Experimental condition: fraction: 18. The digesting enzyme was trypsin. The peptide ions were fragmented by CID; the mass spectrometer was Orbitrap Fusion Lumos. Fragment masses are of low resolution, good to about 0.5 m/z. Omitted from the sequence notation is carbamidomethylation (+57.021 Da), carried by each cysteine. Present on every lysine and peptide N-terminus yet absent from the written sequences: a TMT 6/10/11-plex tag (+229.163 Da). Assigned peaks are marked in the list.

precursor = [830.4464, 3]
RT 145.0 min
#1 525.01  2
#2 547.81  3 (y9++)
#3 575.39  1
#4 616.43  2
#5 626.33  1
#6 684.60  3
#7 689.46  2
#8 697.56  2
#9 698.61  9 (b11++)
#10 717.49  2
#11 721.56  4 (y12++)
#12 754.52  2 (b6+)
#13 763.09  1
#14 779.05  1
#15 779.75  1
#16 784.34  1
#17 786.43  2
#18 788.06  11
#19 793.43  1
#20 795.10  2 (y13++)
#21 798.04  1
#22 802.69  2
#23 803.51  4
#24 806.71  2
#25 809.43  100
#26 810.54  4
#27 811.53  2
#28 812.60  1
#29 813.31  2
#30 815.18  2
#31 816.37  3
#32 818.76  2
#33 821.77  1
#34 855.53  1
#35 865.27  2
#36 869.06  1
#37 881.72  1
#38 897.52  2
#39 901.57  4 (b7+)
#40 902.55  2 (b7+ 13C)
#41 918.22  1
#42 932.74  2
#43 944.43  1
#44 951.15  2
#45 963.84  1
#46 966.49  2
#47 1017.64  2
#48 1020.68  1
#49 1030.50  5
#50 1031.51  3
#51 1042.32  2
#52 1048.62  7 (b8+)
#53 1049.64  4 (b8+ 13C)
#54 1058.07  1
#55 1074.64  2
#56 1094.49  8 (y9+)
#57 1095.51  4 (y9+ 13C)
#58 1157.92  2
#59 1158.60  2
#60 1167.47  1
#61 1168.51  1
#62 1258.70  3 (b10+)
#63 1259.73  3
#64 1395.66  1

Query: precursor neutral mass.
From (m/z − 1.00728) × 3 we get 2488.317 Da.

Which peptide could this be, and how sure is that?
LLGLAGFFPLHPM[+15.9949]M[+15.9949]ITNAER (0.99)

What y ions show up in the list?
y9, y12 and y13.

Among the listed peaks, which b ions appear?
b6, b7, b8, b10 and b11.